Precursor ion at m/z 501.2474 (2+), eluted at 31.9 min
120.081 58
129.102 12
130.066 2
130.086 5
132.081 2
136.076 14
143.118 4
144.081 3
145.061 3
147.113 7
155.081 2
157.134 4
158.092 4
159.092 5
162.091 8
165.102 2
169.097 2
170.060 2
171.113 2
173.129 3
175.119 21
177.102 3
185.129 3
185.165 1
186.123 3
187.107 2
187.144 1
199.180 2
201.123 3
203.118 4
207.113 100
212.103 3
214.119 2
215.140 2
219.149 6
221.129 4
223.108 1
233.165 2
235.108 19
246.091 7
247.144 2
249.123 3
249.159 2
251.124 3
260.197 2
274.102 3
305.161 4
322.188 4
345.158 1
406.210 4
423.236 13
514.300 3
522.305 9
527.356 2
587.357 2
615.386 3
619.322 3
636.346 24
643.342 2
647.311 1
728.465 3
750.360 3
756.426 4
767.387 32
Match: SFMNVTFR (high)
Modified residues: none
Monoisotopic mass: 1000.4800 Da
Intensity explained: 70%
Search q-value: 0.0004
Fragment matches: 175.12 y1 | 322.19 y2 | 423.24 y3 | 522.31 y4 | 636.35 y5 | 767.39 y6 | 235.11 b2 | 158.09 y1-17 | 305.16 y2-17 | 406.21 y3-17 | 619.32 y5-17 | 750.36 y6-17 | 207.11 a2 | 173.13 internal VT-28 | 186.12 internal NV-28 | 201.12 internal VT | 214.12 internal NV | 221.13 internal TF-28 | 246.09 internal MN | 249.12 internal TF | 345.16 internal MNV | 120.08 immonium F

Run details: Digestion: trypsin. The fragmentation method was HCD, and the measurements were made on Q Exactive HF.